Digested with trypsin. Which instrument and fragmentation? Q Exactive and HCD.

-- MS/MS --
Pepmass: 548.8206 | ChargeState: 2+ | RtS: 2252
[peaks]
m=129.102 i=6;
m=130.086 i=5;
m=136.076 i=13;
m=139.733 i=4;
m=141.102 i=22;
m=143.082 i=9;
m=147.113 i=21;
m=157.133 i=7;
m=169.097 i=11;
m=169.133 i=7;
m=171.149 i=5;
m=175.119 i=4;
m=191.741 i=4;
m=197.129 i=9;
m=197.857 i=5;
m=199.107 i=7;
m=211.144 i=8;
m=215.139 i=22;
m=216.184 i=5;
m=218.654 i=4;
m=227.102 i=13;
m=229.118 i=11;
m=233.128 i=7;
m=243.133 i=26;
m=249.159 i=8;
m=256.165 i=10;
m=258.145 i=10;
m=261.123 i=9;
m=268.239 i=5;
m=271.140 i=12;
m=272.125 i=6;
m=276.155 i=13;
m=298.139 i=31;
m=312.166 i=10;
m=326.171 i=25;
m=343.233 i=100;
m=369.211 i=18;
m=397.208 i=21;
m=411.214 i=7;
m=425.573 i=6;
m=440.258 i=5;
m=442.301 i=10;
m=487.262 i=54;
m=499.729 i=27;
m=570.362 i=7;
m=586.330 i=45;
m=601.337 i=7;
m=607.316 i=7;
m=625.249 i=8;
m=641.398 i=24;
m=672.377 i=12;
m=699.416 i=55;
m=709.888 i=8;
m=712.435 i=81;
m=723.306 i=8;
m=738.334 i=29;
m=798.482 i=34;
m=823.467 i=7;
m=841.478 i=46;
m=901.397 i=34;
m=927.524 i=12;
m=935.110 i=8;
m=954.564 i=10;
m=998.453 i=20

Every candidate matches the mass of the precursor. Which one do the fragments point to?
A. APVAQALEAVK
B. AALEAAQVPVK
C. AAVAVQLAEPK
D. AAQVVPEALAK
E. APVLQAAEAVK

The answer is B.

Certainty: 99%
Assigned peaks: 129.102 = y1-18; 130.086 = y1-17; 143.082 = b2; 147.113 = y1; 256.165 = b3; 271.140 = internal-AAQ; 272.125 = internal-EAA; 343.233 = y3; 442.301 = y4; 570.362 = y5; 641.398 = y6; 712.435 = y7; 823.467 = y8-18; 841.478 = y8; 954.564 = y9